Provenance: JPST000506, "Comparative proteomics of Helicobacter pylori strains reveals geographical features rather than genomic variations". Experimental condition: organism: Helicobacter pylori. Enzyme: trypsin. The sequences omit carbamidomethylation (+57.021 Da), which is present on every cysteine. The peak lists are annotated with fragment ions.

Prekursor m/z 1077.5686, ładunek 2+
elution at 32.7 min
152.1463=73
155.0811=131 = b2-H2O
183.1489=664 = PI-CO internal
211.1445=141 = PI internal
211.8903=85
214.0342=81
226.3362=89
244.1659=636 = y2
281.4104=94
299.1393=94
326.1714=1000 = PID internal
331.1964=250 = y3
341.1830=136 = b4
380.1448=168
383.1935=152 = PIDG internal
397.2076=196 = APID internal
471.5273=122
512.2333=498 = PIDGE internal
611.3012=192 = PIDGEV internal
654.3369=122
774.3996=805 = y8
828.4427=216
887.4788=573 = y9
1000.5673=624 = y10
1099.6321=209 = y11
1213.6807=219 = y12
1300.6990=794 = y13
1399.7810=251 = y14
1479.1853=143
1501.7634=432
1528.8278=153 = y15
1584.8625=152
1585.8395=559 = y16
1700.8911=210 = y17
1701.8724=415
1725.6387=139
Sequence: ATAPIDGEVSNVLLSGGELSPK - almost certain
Mods: none; Protein match: 36 kDa antigen (HP_1488, P94851)